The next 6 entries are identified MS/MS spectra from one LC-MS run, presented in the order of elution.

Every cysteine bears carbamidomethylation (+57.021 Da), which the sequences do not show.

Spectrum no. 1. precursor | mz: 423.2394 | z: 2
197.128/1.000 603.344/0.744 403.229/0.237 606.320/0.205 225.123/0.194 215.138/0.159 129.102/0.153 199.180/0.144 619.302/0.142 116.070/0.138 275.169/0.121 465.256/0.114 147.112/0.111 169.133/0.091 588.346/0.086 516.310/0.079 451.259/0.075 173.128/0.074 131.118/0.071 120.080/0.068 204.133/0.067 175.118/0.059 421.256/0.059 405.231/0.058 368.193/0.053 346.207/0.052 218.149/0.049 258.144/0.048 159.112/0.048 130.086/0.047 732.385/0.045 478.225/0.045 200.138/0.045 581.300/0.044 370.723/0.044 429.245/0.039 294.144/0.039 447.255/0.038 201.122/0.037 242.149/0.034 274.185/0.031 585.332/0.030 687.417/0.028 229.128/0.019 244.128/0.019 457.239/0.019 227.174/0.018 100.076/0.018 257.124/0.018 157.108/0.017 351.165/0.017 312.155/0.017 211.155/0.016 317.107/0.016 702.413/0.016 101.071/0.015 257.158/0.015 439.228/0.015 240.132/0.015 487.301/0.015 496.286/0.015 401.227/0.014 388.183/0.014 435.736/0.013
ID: (ac)-TVSLGAGAK
Estimated probability: 99%
Interpreted peaks: 147.11 y1 +K, 218.15 y2 +A, 275.17 y3 +G, 346.21 y4 +A, 403.23 y5 +G, 516.31 y6 +L, 603.34 y7 +S, 702.41 y8 +V, 129.10 y1-H2O, 130.09 y1-NH3, 200.14 y2-H2O, 201.12 y2-NH3, 257.16 y3-H2O, 258.14 y3-NH3, 585.33 y7-H2O, 225.12 b2-H2O, 312.16 b3-H2O, 116.07 a1, 215.14 a2, 242.15 int. LGA, 257.12 int. GAGA

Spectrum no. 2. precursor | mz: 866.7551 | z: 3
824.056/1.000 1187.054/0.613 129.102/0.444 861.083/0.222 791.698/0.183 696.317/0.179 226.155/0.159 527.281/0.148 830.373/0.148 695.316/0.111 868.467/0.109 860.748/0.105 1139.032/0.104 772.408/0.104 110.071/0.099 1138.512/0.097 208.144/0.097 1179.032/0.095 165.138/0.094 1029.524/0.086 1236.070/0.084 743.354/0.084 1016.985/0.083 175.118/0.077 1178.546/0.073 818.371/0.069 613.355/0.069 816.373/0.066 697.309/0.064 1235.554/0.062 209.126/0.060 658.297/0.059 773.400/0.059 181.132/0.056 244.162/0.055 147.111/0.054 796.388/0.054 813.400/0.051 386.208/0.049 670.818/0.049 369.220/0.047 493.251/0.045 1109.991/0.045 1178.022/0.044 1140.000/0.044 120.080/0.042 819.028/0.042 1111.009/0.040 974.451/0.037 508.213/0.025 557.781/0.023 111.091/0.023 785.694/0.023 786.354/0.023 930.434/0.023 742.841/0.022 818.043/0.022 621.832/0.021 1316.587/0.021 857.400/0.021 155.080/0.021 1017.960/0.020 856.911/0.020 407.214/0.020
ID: KPPGGESSNLFGSPEEATPSSRPNR
Estimated probability: 90%
Interpreted peaks: 175.12 y1 +R, 386.21 y3 +PN, 407.21 y7++, 1016.99 y19++, 1138.51 y22++ +GGE, 1187.05 y23++ +P, 824.06 y24+++ +P, 226.16 b2 +KP, 557.78 b11++, 742.84 b15++, 1178.55 y23-NH3++, 208.14 b2-H2O, 209.13 b2-NH3, 860.75 parent-H2O+++, 861.08 parent-NH3+++, 120.08 Imm-F

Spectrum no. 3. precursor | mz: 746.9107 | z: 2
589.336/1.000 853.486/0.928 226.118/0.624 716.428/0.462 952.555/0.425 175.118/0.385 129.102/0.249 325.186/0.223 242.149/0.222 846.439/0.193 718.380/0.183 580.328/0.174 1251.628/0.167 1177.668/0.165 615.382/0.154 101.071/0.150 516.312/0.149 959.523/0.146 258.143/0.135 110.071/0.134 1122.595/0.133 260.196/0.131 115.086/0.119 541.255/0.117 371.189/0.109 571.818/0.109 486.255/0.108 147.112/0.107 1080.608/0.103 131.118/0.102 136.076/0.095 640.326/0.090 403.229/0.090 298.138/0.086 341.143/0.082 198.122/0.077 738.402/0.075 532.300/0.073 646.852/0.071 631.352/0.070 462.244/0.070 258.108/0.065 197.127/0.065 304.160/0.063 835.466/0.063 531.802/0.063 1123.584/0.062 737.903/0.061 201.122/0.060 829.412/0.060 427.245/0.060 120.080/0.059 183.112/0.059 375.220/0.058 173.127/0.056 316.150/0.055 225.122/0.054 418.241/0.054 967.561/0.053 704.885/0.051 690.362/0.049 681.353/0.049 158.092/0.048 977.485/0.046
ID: LSDPQVHTVLVER
Estimated probability: 99%
Interpreted peaks: 175.12 y1 +R, 304.16 y2 +E, 403.23 y3 +V, 516.31 y4 +L, 615.38 y5 +V, 716.43 y6 +T, 853.49 y7 +H, 427.25 y7++, 952.56 y8 +V, 1080.61 y9 +Q, 1177.67 y10 +P, 589.34 y10++, 646.85 y11++ +D, 690.36 y12++ +S, 201.12 b2 +LS, 316.15 b3 +D, 541.26 b5 +PQ, 640.33 b6 +V, 158.09 y1-NH3, 835.47 y7-H2O, 418.24 y7-H2O++, 531.80 y9-H2O++, 532.30 y9-NH3++, 580.33 y10-H2O++, 681.35 y12-H2O++, 183.11 b2-H2O, 298.14 b3-H2O, 173.13 a2, 737.90 parent-H2O++, 738.40 parent-NH3++, 198.12 int. PQ-CO, 226.12 int. PQ, 325.19 int. PQV, 341.14 int. DPQ, 462.24 int. PQVH, 101.07 Imm-Q, 110.07 Imm-H

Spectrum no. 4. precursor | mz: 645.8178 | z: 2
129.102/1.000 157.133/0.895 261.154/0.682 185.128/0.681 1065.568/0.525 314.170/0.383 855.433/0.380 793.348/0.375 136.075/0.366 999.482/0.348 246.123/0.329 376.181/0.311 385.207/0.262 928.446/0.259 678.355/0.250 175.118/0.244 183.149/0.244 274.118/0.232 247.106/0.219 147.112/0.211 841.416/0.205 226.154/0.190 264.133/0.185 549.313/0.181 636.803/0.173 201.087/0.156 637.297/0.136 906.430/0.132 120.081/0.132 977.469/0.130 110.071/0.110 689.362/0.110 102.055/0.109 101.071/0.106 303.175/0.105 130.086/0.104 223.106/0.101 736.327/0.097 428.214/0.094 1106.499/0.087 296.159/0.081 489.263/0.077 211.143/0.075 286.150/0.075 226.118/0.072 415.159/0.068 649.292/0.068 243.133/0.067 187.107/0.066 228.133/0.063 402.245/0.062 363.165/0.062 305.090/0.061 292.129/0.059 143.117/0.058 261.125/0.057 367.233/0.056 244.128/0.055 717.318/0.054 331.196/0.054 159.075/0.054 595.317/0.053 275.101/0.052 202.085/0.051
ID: ALEALGSCLN(deam)NK
Estimated probability: 98%
Interpreted peaks: 147.11 y1 +K, 261.15 y2 +N, 376.18 y3 +N(deam), 489.26 y4 +L, 649.29 y5 +C, 736.33 y6 +S, 793.35 y7 +G, 906.43 y8 +L, 977.47 y9 +A, 185.13 b2 +AL, 314.17 b3 +E, 385.21 b4 +A, 129.10 y1-H2O, 130.09 y1-NH3, 244.13 y2-NH3, 296.16 b3-H2O, 157.13 a2, 305.09 int. GSC, 102.06 Imm-E

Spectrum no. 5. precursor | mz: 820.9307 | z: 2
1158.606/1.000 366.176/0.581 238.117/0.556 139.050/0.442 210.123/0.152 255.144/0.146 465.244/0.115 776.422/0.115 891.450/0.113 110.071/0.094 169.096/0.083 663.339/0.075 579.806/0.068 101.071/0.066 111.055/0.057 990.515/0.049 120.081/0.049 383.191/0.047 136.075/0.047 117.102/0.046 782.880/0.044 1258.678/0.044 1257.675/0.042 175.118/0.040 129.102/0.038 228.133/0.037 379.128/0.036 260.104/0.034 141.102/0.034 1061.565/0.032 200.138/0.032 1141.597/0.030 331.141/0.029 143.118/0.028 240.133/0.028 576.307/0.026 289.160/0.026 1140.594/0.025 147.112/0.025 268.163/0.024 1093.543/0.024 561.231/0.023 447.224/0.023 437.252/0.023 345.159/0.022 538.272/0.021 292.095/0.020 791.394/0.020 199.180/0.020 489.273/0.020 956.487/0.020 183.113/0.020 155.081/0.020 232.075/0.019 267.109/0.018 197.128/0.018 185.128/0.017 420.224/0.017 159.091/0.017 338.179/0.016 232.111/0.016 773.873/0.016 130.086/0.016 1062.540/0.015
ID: (ac)-GGVQVPAVDISSSLGGR
Estimated probability: 99%
Interpreted peaks: 175.12 y1 +R, 289.16 y3 +GG, 489.27 y5 +SL, 576.31 y6 +S, 663.34 y7 +S, 776.42 y8 +I, 891.45 y9 +D, 990.52 y10 +V, 1158.61 y12 +PA, 579.81 y12++, 1257.68 y13 +V, 1140.59 y12-H2O, 139.05 b2-H2O, 238.12 b3-H2O, 366.18 b4-H2O, 465.24 b5-H2O, 228.13 a3, 141.10 int. PA-CO, 169.10 int. PA, 197.13 int. VP, 268.16 int. VPA, 383.19 int. PAVD, 101.07 Imm-Q, 1141.60 y12-H2O isotope, 1258.68 y13 isotope

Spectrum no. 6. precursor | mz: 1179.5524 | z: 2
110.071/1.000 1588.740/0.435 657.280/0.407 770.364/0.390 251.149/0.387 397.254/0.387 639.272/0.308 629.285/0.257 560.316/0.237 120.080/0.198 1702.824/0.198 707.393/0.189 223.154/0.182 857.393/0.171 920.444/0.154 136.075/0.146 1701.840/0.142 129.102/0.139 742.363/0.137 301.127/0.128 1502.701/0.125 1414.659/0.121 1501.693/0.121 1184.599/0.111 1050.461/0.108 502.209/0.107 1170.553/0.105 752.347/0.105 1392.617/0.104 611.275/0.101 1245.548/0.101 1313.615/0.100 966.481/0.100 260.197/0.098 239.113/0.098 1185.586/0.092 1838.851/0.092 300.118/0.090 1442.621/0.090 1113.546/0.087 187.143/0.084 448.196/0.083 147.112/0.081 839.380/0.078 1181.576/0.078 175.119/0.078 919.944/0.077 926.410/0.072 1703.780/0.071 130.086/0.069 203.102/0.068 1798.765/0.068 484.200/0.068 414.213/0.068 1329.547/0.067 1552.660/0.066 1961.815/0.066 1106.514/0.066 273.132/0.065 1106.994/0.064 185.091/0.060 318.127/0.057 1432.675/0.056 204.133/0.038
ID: TTDTTHLSSTEAFCVFYHLK
Estimated probability: 99%
Interpreted peaks: 147.11 y1 +K, 260.20 y2 +L, 397.25 y3 +H, 560.32 y4 +Y, 707.39 y5 +F, 966.48 y7 +CV, 1113.55 y8 +F, 1184.60 y9 +A, 1313.62 y10 +E, 1414.66 y11 +T, 1501.69 y12 +S, 1588.74 y13 +S, 1701.84 y14 +L, 919.94 y15++ +H, 203.10 b2 +TT, 318.13 b3 +D, 657.28 b6 +TTH, 770.36 b7 +L, 857.39 b8 +S, 1245.55 b12, 1392.62 b13 +F, 1552.66 b14 +C, 1798.77 b16 +VF, 1106.51 b19++ +YHL, 129.10 y1-H2O, 130.09 y1-NH3, 742.36 y12-H2O++, 185.09 b2-H2O, 300.12 b3-H2O, 502.21 b5-H2O, 639.27 b6-H2O, 752.35 b7-H2O, 839.38 b8-H2O, 926.41 b9-H2O, 629.29 a6, 1170.55 parent-H2O++, 223.15 int. HL-CO, 239.11 int. TH, 251.15 int. HL, 273.13 int. YH-CO, 301.13 int. YH, 414.21 int. YHL, 448.20 int. FYH, 110.07 Imm-H, 120.08 Imm-F, 136.08 Imm-Y, 920.44 y15++ isotope, 1502.70 y12 isotope

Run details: The origin of the sample is Homo sapiens. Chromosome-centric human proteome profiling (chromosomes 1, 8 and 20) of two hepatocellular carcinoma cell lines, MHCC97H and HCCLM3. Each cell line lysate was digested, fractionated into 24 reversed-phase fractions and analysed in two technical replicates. Recorded for this sample: run type: fraction series; strain: MHCC97H; material: cells; health: hepatocellular carcinoma; method: Q Exactive, data-dependent LC-MS/MS. Fragmentation mode: HCD.